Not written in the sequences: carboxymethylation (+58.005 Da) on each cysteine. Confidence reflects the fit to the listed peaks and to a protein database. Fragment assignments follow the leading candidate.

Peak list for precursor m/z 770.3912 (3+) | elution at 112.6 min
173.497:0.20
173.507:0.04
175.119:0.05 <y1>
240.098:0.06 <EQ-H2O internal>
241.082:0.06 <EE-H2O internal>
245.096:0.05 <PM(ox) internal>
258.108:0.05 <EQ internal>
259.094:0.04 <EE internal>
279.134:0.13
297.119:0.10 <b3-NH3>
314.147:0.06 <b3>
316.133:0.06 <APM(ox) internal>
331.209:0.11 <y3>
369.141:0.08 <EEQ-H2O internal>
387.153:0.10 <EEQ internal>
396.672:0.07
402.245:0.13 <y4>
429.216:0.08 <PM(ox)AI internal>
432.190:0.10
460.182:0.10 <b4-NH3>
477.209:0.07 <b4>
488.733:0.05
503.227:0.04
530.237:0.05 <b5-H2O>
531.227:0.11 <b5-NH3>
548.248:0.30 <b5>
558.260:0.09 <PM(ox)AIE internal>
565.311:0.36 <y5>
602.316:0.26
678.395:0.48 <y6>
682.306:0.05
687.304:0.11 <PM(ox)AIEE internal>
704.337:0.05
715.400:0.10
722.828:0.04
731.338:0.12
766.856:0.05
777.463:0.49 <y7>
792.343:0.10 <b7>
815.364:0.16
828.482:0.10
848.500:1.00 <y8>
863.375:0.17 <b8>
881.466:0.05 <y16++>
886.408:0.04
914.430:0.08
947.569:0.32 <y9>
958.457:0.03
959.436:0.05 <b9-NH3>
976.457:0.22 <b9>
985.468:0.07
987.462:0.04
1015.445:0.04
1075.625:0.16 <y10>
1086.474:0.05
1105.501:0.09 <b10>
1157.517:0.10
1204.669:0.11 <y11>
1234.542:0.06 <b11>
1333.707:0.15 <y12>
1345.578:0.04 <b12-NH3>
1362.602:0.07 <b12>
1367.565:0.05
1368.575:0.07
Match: QGQYAPM(ox)AIEEQVAVIYAGVR
Estimated probability: 0.99
Mods: oxidation on M7; Elemental formula: C102H161N27O32S; Calculated monoisotopic mass: 2308.1522 Da; Mass error: -0.2 ppm; Intensity explained: 73%; Precursor neutral mass: 2308.152 Da; Residues whose order the peaks leave open: Q1-Q3, P6-M7, G19-V20
Probable second peptide in the scan: IYEGSILEADCDILIPAASEK, charge 3, m/z 770.05; its peaks: y6 602.316, y7 715.400, y8 828.482, b12 1367.565

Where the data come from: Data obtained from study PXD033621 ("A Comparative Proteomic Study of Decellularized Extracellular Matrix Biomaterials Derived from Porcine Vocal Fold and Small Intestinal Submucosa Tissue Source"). The sample material stems from Sus scrofa. Conditions of this sample: material: vocal fold; treatment: native (not decellularized). The digestion used trypsin. Instrument for these spectra: Orbitrap Fusion.